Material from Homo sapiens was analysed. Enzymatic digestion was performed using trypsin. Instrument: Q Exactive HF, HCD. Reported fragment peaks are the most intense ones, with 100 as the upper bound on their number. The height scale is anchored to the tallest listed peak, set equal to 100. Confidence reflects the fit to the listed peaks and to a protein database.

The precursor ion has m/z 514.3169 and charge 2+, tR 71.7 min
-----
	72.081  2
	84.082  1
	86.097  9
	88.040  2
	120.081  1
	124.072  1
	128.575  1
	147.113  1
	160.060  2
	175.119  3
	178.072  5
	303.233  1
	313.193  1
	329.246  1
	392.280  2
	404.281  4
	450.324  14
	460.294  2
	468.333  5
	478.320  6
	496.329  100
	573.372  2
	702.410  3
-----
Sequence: [+27.9949]-ALIEILATR - 0.40
Measured neutral mass: 1026.619 Da
Identified fragments: 175.12 (y1 +R), 460.29 (y4 +LAT), 573.37 (y5 +I), 702.41 (y6 +E), 86.10 (immonium L/I)